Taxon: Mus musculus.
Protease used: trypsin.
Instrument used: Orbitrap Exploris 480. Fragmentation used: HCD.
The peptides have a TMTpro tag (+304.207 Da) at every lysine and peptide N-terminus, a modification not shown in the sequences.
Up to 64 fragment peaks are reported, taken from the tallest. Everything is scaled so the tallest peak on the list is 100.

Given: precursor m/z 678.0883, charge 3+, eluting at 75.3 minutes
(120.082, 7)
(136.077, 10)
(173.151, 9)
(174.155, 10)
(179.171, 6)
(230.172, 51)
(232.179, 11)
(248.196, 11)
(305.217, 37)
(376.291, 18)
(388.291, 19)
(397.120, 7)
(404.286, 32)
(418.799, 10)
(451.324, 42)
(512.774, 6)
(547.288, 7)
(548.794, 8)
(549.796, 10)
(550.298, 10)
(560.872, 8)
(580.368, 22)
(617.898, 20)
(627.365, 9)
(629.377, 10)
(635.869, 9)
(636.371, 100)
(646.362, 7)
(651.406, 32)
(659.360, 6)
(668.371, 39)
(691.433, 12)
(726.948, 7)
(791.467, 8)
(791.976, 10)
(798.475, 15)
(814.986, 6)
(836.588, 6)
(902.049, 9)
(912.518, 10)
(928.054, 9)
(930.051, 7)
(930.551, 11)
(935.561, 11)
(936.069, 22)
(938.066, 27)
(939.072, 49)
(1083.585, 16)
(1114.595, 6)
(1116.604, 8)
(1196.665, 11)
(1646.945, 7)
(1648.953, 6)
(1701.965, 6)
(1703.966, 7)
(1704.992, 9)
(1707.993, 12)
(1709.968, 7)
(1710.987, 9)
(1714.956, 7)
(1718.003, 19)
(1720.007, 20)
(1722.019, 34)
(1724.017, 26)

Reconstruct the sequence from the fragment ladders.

The precursor sits at m/z 678.0883 with charge 3+, so the neutral mass is 2031.243 Da.

Stepping through the y ions from the C-terminus, beginning from water plus a proton (19.018):
y1 451.324: +432.306 = K(+304.21)
y2 580.368: +129.044 = E
y3 651.406: +71.038 = A
y4 798.475: +147.069 = F
y5 912.518: +114.043 = N
y7 1083.585: +171.067 = a mass that would fit G + N
y8 1196.665: +113.080 = L/I
From the last y ion to the whole peptide (MH+): 835.59 = a mass that would fit K(+304.21) + V, after taking off the terminal +304.21

b-ion series, N-terminus onward, starting at 1.007 (a proton):
b1 404.286: +403.279 = V with the terminal +304.21
b2 836.588: +432.302 = K(+304.21)

Together the steps give VKL[171.067 Da]NFAEK, with each open stretch written as its mass. Mass does not tell L from I, so L stands for either.

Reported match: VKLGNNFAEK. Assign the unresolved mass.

- GN: calculated 171.064, observed 171.067
Its calculated mass is 2031.230 Da, and the precursor gives 2031.243.

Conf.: secure
Peak identities: 451.324 y1; 580.368 y2; 651.406 y3; 798.475 y4; 912.518 y5; 1083.585 y7; 1196.665 y8; 814.986 y9²⁺; 404.286 b1; 836.588 b2; 418.799 b2²⁺; 560.872 b5²⁺; 617.898 b6²⁺; 691.433 b7²⁺; 726.948 b8²⁺; 791.467 b9²⁺; 376.291 a1; 120.082 F immonium; 305.217 cleaved tag; 791.976 b9²⁺ 13C